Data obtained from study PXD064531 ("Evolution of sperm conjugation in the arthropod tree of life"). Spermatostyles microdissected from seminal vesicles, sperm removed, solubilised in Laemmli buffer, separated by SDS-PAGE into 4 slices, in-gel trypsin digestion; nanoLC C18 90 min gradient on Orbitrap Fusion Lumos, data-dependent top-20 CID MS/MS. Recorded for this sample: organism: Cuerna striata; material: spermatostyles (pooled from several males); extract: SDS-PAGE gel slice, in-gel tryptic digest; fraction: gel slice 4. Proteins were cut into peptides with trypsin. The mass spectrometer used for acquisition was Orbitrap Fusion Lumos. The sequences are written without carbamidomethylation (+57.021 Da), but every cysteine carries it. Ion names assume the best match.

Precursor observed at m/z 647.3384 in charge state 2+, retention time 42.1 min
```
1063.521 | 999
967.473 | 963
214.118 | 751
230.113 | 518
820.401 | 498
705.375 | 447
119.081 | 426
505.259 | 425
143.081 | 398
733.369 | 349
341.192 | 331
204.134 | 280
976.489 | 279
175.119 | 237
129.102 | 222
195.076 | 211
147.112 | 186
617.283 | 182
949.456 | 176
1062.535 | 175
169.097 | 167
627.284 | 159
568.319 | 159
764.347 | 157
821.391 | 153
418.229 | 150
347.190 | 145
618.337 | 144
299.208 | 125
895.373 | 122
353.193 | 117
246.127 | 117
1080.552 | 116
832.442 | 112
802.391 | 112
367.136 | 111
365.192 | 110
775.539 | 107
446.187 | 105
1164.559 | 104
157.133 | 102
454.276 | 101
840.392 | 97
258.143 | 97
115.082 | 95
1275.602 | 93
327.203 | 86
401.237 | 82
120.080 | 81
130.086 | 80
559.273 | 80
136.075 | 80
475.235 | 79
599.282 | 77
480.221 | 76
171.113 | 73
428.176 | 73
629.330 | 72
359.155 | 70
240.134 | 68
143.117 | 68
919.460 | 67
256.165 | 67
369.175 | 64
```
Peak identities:
147.112,y1 +K
204.134,y2 +G
341.192,y3 +H
454.276,y4 +I
568.319,y5 +N
705.375,y6 +H
353.193,y6^2+
820.401,y7 +N(deam)
967.473,y8 +F
1080.552,y9 +L
143.081,b2 +AA
214.118,b3 +A
327.203,b4 +L
840.392,b8
129.102,y1-H2O
130.086,y1-NH3
1063.521,y9-NH3
299.208,a4
256.165,internal AAL
365.192,internal HNI
367.136,internal N(deam)HN
480.221,internal N(deam)HNI
120.080,F immonium
Call: AAALFN(deam)HNIHGK
Chance of being right: 0.99
Not ruled out: -
Modified residues: deamidation on N6
Calculated mass: 1292.6626 Da
Error: -0.2 ppm
Bond coverage: 10 of 11
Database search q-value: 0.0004
Order not shown by the fragments: none